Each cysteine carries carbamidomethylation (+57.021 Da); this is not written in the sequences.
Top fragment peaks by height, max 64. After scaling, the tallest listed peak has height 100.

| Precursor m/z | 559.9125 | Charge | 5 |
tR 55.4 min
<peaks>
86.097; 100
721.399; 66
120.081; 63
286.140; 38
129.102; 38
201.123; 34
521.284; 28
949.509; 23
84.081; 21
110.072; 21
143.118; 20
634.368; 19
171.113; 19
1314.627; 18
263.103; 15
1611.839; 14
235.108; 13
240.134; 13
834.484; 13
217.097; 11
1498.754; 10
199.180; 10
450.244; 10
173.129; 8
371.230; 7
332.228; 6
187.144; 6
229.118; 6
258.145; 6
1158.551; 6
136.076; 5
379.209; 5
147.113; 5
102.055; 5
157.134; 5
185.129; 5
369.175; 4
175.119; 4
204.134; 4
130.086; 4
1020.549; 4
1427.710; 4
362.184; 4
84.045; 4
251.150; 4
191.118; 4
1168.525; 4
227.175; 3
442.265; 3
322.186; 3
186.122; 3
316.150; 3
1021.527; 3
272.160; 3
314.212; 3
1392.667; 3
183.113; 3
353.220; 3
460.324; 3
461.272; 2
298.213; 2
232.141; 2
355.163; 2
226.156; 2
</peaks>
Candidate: LLKQPKFDLGSLLALHGEGSTEEKGK (confidence 60%)
Measured neutral mass: 2794.526 Da
Marked peaks: 84.05 = imm. E-18, 84.08 = imm. K-17, 86.10 = imm. L/I, 102.06 = imm. E, 110.07 = imm. H, 120.08 = imm. F, 129.10 = y1-18, 130.09 = y1-17, 147.11 = y1, 186.12 = y2-18, 199.18 = a2, 204.13 = y2, 227.18 = b2, 240.13 = int. LGS-18, 258.15 = int. LGS, 298.21 = int. LLA, 322.19 = int. ALH, 332.23 = y3, 371.23 = int. LGSL, 461.27 = y4
Probably co-isolated: VADISLAAFGR (2+), giving 171.11 = b2, 175.12 = y1, 232.14 = y2, 286.14 = b3, 379.21 = y3, 450.24 = y4, 521.28 = y5, 634.37 = y6, 721.40 = y7, 834.48 = y8, 949.51 = y9, 1020.55 = y10

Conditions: Source organism: Candida albicans. The peptides result from digestion with trypsin. The spectra were recorded on Q Exactive.